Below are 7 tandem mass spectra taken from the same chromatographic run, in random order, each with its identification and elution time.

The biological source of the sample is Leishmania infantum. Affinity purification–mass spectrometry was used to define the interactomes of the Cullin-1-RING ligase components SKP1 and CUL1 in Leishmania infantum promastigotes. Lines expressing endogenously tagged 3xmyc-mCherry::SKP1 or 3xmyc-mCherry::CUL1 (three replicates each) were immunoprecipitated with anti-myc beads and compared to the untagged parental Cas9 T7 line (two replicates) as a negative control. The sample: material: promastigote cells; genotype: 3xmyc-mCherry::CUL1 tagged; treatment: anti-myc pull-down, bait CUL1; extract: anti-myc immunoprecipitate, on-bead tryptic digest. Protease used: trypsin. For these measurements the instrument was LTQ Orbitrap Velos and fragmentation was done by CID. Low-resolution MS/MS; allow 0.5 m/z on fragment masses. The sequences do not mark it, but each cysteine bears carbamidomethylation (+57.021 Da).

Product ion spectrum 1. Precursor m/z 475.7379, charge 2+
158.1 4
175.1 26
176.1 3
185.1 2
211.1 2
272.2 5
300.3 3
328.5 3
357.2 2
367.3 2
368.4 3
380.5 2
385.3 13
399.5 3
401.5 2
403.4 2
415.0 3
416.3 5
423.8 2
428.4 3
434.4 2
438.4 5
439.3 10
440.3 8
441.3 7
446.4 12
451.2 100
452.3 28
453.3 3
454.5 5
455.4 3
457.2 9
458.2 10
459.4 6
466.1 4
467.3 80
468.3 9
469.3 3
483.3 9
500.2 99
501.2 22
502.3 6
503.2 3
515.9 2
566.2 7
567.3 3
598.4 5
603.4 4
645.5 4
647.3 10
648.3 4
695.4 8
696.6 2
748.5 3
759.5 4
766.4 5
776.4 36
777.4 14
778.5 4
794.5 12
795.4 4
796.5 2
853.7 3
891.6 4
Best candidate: RVEDFER
Reliability: 99%
Peak assignments:
158.1 4 y1-NH3
175.1 26 y1
176.1 3 ?
185.1 2 ?
211.1 2 ?
272.2 5 ?
300.3 3 ?
328.5 3 ?
357.2 2 a3
367.3 2 b3-H2O
368.4 3 ?
380.5 2 ?
385.3 13 b3
399.5 3 ?
401.5 2 ?
403.4 2 ?
415.0 3 ?
416.3 5 ?
423.8 2 ?
428.4 3 ?
434.4 2 ?
438.4 5 ?
439.3 10 ?
440.3 8 ?
441.3 7 ?
446.4 12 ?
451.2 100 y3
452.3 28 y3 13C
453.3 3 ?
454.5 5 ?
455.4 3 ?
457.2 9 ?
458.2 10 ?
459.4 6 ?
466.1 4 ?
467.3 80 ?
468.3 9 ?
469.3 3 ?
483.3 9 b4-NH3
500.2 99 b4
501.2 22 b4 13C
502.3 6 ?
503.2 3 ?
515.9 2 ?
566.2 7 y4
567.3 3 y4 13C
598.4 5 ?
603.4 4 ?
645.5 4 ?
647.3 10 b5
648.3 4 b5 13C
695.4 8 y5
696.6 2 y5 13C
748.5 3 ?
759.5 4 ?
766.4 5 ?
776.4 36 b6
777.4 14 b6 13C
778.5 4 ?
794.5 12 y6
795.4 4 y6 13C
796.5 2 ?
853.7 3 ?
891.6 4 ?
Retention time: 6.1 min

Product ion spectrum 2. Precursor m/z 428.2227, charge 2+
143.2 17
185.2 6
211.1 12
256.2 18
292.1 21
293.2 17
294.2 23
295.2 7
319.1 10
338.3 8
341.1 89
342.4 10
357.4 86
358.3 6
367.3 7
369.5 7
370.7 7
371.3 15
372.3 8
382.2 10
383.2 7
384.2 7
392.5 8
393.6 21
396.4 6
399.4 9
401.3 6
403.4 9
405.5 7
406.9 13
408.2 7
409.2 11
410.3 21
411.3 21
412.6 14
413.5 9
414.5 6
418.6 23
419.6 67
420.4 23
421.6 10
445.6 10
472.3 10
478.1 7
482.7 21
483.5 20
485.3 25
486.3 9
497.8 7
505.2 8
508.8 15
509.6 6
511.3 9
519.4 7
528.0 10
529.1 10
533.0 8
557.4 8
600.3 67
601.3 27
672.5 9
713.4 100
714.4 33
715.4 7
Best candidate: AALDFYR
Reliability: 95%
Peak assignments:
143.2 17 b2
185.2 6 ?
211.1 12 ?
256.2 18 b3
292.1 21 ?
293.2 17 ?
294.2 23 ?
295.2 7 ?
319.1 10 ?
338.3 8 y2
341.1 89 ?
342.4 10 ?
357.4 86 y5^2
358.3 6 ?
367.3 7 ?
369.5 7 ?
370.7 7 ?
371.3 15 b4
372.3 8 ?
382.2 10 ?
383.2 7 ?
384.2 7 ?
392.5 8 ?
393.6 21 ?
396.4 6 ?
399.4 9 ?
401.3 6 ?
403.4 9 ?
405.5 7 ?
406.9 13 ?
408.2 7 ?
409.2 11 ?
410.3 21 ?
411.3 21 ?
412.6 14 ?
413.5 9 ?
414.5 6 ?
418.6 23 ?
419.6 67 precursor-H2O^2
420.4 23 ?
421.6 10 ?
445.6 10 ?
472.3 10 ?
478.1 7 ?
482.7 21 ?
483.5 20 ?
485.3 25 y3
486.3 9 y3 13C
497.8 7 ?
505.2 8 ?
508.8 15 ?
509.6 6 ?
511.3 9 ?
519.4 7 ?
528.0 10 ?
529.1 10 ?
533.0 8 ?
557.4 8 ?
600.3 67 y4
601.3 27 y4 13C
672.5 9 ?
713.4 100 y5
714.4 33 y5 13C
715.4 7 ?
Retention time: 20.4 min

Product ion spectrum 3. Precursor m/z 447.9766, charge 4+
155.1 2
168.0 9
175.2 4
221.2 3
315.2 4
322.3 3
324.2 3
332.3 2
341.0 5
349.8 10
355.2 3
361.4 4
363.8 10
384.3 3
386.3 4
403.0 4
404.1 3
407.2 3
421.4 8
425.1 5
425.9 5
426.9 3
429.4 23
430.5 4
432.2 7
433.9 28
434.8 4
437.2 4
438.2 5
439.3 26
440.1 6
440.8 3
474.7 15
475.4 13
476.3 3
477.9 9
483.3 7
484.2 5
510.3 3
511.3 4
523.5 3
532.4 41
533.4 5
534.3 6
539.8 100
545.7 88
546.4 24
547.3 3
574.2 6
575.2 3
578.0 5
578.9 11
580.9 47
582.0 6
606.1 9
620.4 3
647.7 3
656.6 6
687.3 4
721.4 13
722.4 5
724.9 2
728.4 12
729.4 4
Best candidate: GPWHTFDVKPGQYTR
Reliability: 99%
Peak assignments:
155.1 2 b2
168.0 9 ?
175.2 4 ?
221.2 3 ?
315.2 4 ?
322.3 3 ?
324.2 3 ?
332.3 2 ?
341.0 5 b3
349.8 10 ?
355.2 3 ?
361.4 4 ?
363.8 10 b6^2
384.3 3 ?
386.3 4 ?
403.0 4 ?
404.1 3 ?
407.2 3 ?
421.4 8 ?
425.1 5 ?
425.9 5 ?
426.9 3 ?
429.4 23 ?
430.5 4 ?
432.2 7 ?
433.9 28 ?
434.8 4 ?
437.2 4 ?
438.2 5 ?
439.3 26 y3
440.1 6 y3 13C
440.8 3 ?
474.7 15 y8^2
475.4 13 ?
476.3 3 ?
477.9 9 ?
483.3 7 ?
484.2 5 ?
510.3 3 ?
511.3 4 ?
523.5 3 ?
532.4 41 y9^2
533.4 5 ?
534.3 6 ?
539.8 100 ?
545.7 88 y13^3
546.4 24 ?
547.3 3 ?
574.2 6 ?
575.2 3 ?
578.0 5 ?
578.9 11 b5
580.9 47 ?
582.0 6 ?
606.1 9 y5-H2O or y10^2
620.4 3 ?
647.7 3 ?
656.6 6 ?
687.3 4 ?
721.4 13 y6
722.4 5 y6 13C
724.9 2 ?
728.4 12 ?
729.4 4 ?
Retention time: 21.7 min

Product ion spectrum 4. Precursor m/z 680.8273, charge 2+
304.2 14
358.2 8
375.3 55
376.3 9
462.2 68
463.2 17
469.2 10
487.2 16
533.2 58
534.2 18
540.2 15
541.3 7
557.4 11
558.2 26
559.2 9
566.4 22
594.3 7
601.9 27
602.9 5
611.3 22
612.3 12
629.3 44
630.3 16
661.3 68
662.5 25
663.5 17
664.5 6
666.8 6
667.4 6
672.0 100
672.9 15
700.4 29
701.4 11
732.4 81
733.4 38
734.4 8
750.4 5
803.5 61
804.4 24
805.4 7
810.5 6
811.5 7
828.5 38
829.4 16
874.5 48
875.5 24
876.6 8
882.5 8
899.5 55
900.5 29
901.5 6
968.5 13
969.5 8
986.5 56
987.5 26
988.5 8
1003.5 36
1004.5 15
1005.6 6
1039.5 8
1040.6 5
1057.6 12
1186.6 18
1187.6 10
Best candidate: ASAQEAAAQASAER
Reliability: 99%
Peak assignments:
304.2 14 y2
358.2 8 b4
375.3 55 y3
376.3 9 y3 13C
462.2 68 y4
463.2 17 y4 13C
469.2 10 b5-H2O
487.2 16 b5
533.2 58 y5
534.2 18 y5 13C
540.2 15 ?
541.3 7 ?
557.4 11 ?
558.2 26 b6
559.2 9 b6 13C
566.4 22 y11^2
594.3 7 ?
601.9 27 y12^2
602.9 5 ?
611.3 22 b7-H2O
612.3 12 ?
629.3 44 b7
630.3 16 b7 13C
661.3 68 y6
662.5 25 y6 13C
663.5 17 ?
664.5 6 ?
666.8 6 ?
667.4 6 ?
672.0 100 precursor-H2O^2
672.9 15 ?
700.4 29 b8
701.4 11 b8 13C
732.4 81 y7
733.4 38 y7 13C
734.4 8 ?
750.4 5 ?
803.5 61 y8
804.4 24 y8 13C
805.4 7 ?
810.5 6 b9-H2O
811.5 7 b9-NH3
828.5 38 b9
829.4 16 b9 13C
874.5 48 y9
875.5 24 y9 13C
876.6 8 ?
882.5 8 b10-NH3
899.5 55 b10
900.5 29 b10 13C
901.5 6 ?
968.5 13 b11-H2O
969.5 8 ?
986.5 56 b11
987.5 26 b11 13C
988.5 8 ?
1003.5 36 y10
1004.5 15 y10 13C
1005.6 6 ?
1039.5 8 b12-H2O
1040.6 5 ?
1057.6 12 b12
1186.6 18 b13
1187.6 10 b13 13C
Retention time: 11.5 min

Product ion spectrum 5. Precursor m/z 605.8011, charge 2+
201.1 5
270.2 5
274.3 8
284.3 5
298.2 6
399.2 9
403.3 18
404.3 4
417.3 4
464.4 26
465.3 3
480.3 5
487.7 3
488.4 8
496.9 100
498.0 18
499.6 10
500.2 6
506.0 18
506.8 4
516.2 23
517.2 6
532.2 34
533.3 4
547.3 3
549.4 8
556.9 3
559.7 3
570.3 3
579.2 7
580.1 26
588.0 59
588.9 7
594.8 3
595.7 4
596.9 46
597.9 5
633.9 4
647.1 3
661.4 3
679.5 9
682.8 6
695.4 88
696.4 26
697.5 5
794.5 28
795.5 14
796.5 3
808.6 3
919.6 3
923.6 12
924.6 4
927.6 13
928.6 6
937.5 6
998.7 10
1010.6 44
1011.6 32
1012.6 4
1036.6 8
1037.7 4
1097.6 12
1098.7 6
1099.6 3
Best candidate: ISSEVYEEVR
Reliability: 99%
Peak assignments:
201.1 5 b2
270.2 5 b3-H2O
274.3 8 y2
284.3 5 ?
298.2 6 ?
399.2 9 b4-H2O
403.3 18 y3
404.3 4 y3 13C
417.3 4 b4
464.4 26 ?
465.3 3 ?
480.3 5 ?
487.7 3 ?
488.4 8 a5
496.9 100 y8-H2O^2
498.0 18 ?
499.6 10 ?
500.2 6 ?
506.0 18 y8^2
506.8 4 ?
516.2 23 b5
517.2 6 b5 13C
532.2 34 y4
533.3 4 y4 13C
547.3 3 ?
549.4 8 y9^2
556.9 3 ?
559.7 3 ?
570.3 3 ?
579.2 7 ?
580.1 26 ?
588.0 59 ?
588.9 7 ?
594.8 3 ?
595.7 4 ?
596.9 46 precursor-H2O^2
597.9 5 ?
633.9 4 ?
647.1 3 ?
661.4 3 b6-H2O
679.5 9 b6
682.8 6 ?
695.4 88 y5
696.4 26 y5 13C
697.5 5 ?
794.5 28 y6
795.5 14 y6 13C
796.5 3 ?
808.6 3 b7
919.6 3 b8-H2O
923.6 12 y7
924.6 4 y7 13C
927.6 13 ?
928.6 6 ?
937.5 6 b8
998.7 10 ?
1010.6 44 y8
1011.6 32 y8 13C
1012.6 4 ?
1036.6 8 b9
1037.7 4 b9 13C
1097.6 12 y9
1098.7 6 y9 13C
1099.6 3 ?
Retention time: 17.4 min

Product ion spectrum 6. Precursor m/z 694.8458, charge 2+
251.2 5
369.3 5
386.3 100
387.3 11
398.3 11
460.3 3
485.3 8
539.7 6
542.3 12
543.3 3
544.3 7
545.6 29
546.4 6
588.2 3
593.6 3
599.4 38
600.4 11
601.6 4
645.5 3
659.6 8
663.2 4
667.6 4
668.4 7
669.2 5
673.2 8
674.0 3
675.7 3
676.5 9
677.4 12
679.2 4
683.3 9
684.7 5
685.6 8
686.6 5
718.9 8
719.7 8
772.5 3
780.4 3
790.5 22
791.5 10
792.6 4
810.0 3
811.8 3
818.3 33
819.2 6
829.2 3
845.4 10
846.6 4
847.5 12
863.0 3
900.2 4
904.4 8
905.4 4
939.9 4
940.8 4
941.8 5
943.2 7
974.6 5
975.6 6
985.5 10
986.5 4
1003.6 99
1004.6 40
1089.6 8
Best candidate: DALDEFVGGVPNR
Reliability: 99%
Peak assignments:
251.2 5 ?
369.3 5 y3-NH3
386.3 100 y3
387.3 11 y3 13C
398.3 11 ?
460.3 3 ?
485.3 8 y4
539.7 6 ?
542.3 12 y5
543.3 3 y5 13C
544.3 7 b5
545.6 29 y10^2
546.4 6 ?
588.2 3 ?
593.6 3 ?
599.4 38 y6
600.4 11 y6 13C
601.6 4 ?
645.5 3 ?
659.6 8 ?
663.2 4 ?
667.6 4 ?
668.4 7 ?
669.2 5 ?
673.2 8 b6-H2O
674.0 3 ?
675.7 3 ?
676.5 9 ?
677.4 12 ?
679.2 4 ?
683.3 9 ?
684.7 5 ?
685.6 8 ?
686.6 5 ?
718.9 8 ?
719.7 8 ?
772.5 3 b7-H2O
780.4 3 ?
790.5 22 b7
791.5 10 b7 13C
792.6 4 ?
810.0 3 ?
811.8 3 ?
818.3 33 ?
819.2 6 ?
829.2 3 ?
845.4 10 y8
846.6 4 ?
847.5 12 b8
863.0 3 ?
900.2 4 ?
904.4 8 b9
905.4 4 b9 13C
939.9 4 ?
940.8 4 ?
941.8 5 ?
943.2 7 ?
974.6 5 y9
975.6 6 a10
985.5 10 b10-H2O
986.5 4 b10-H2O 13C
1003.6 99 b10
1004.6 40 b10 13C
1089.6 8 y10
Retention time: 28.6 min

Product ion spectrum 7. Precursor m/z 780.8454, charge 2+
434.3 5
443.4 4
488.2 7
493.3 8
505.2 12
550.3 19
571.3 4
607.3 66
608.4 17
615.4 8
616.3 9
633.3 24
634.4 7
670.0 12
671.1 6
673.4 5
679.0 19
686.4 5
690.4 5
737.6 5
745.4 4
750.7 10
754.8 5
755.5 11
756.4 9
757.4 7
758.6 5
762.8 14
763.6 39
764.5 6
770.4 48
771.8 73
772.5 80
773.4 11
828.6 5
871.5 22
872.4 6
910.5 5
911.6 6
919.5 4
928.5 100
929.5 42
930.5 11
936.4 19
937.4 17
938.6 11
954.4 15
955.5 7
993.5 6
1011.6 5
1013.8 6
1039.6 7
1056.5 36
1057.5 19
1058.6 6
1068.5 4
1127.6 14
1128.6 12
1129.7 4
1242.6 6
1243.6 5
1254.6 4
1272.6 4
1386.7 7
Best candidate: GFNDAQGTYGGGFNR
Reliability: 99%
Peak assignments:
434.3 5 b4
443.4 4 ?
488.2 7 b5-NH3
493.3 8 y4
505.2 12 b5
550.3 19 y5
571.3 4 ?
607.3 66 y6
608.4 17 y6 13C
615.4 8 b6-H2O
616.3 9 b6-NH3
633.3 24 b6
634.4 7 b6 13C
670.0 12 y13-H2O^2
671.1 6 ?
673.4 5 b7-NH3
679.0 19 y13^2
686.4 5 ?
690.4 5 b7
737.6 5 ?
745.4 4 ?
750.7 10 ?
754.8 5 ?
755.5 11 ?
756.4 9 ?
757.4 7 ?
758.6 5 ?
762.8 14 ?
763.6 39 ?
764.5 6 ?
770.4 48 y7
771.8 73 precursor-H2O^2
772.5 80 ?
773.4 11 ?
828.6 5 ?
871.5 22 y8
872.4 6 y8 13C
910.5 5 y9-H2O
911.6 6 ?
919.5 4 ?
928.5 100 y9
929.5 42 y9 13C
930.5 11 ?
936.4 19 b9-H2O
937.4 17 ?
938.6 11 ?
954.4 15 b9
955.5 7 b9 13C
993.5 6 b10-H2O
1011.6 5 b10
1013.8 6 ?
1039.6 7 y10-NH3
1056.5 36 y10
1057.5 19 y10 13C
1058.6 6 ?
1068.5 4 b11
1127.6 14 y11
1128.6 12 y11 13C
1129.7 4 ?
1242.6 6 y12
1243.6 5 y12 13C
1254.6 4 b13-H2O
1272.6 4 b13
1386.7 7 b14
Retention time: 18.6 min